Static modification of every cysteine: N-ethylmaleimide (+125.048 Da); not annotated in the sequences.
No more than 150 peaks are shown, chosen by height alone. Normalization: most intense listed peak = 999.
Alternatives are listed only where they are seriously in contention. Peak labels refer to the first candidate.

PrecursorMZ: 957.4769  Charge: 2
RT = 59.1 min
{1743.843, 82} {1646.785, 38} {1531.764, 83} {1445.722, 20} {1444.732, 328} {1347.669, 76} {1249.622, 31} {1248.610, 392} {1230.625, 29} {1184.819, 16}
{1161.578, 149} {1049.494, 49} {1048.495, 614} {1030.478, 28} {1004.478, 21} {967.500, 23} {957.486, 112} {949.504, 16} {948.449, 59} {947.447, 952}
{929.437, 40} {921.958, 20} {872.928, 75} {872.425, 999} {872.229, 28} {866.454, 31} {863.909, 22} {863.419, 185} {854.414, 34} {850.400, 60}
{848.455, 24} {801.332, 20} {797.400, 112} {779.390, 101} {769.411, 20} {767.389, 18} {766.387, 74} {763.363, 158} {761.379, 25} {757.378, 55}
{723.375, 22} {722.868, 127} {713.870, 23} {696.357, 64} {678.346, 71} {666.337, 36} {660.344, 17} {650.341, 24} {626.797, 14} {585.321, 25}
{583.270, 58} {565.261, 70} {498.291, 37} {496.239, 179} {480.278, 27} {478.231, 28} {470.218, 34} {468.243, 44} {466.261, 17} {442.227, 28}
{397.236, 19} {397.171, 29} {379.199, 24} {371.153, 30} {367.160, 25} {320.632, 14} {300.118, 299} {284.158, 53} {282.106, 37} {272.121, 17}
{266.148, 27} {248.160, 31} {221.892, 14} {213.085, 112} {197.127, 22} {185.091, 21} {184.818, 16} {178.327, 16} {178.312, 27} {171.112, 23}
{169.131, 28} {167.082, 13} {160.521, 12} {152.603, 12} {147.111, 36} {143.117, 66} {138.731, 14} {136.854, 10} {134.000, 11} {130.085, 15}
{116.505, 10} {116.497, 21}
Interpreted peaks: 147.11 [y1], 248.16 [y2], 379.20 [y3], 565.26 [y5], 763.36 [y7], 850.40 [y8], 947.45 [y9], 1048.50 [y10], 1161.58 [y11], 1248.61 [y12], 1347.67 [y13], 1444.73 [y14], 722.87 [y14 2+], 1531.76 [y15], 766.39 [y15 2+], 1646.79 [y16], 1743.84 [y17], 872.43 [y17 2+], 921.96 [y18 2+], 171.11 [b2], 470.22 [b5], 666.34 [b7], 866.45 [b9], 967.50 [b10], 130.09 [y1-NH3], 929.44 [y9-H2O], 1030.48 [y10-H2O], 713.87 [y14-H2O 2+], 757.38 [y15-H2O 2+], 863.42 [y17-H2O 2+], 863.91 [y17-NH3 2+], 848.46 [b9-H2O], 949.50 [b10-H2O], 1230.63 [b13-H2O], 143.12 [a2], 442.23 [a5], 167.08 [int SP-H2O], 169.13 [int VP-CO], 185.09 [int SP], 197.13 [int VP], 213.09 [int PD], 266.15 [int SPV-H2O], 282.11 [int PDS-H2O], 284.16 [int SPV], 300.12 [int PDS], 397.17 [int PDSP], 496.24 [int PDSPV], 498.29 [int PVSLT], 583.27 [int PDSPVS], 723.38 [y14 2+ isotope], 872.93 [y17 2+ isotope], 948.45 [y9 isotope], 1049.49 [y10 isotope], 1249.62 [y12 isotope]
Peptide: AVPDSPVSLTPSPTGEMTK, near certain
Modifications: none | Formula: C82H136N20O30S | Calculated monoisotopic mass: 1912.9452 Da | Precursor error: -3.1 ppm | Explained intensity: 85% | Backbone bonds with an ion: 16 of 18 | Protein match: BY PROTMAP: gi|472588551|gb|EMS26023.1| Zn(2)-C6 transcription factor [Rhodosporidium toruloides NP11] gi|647396340|emb|CDR38431.1| RHTO0S03e09450g1_1 [Rhodosporidium toruloides] (FGENESH: predicted gene_1.482, A0A0K3CBV3) | Protein positions: 445-463 | Taxon: Rhodotorula toruloides | Residues the ladder does not order: P13-T14, G15-E16

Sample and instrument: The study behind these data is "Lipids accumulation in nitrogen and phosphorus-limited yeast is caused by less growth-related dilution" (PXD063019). The study's record names Yarrowia lipolytica and Rhodotorula toruloides. Proteolysis: trypsin. Acquired with HCD fragmentation.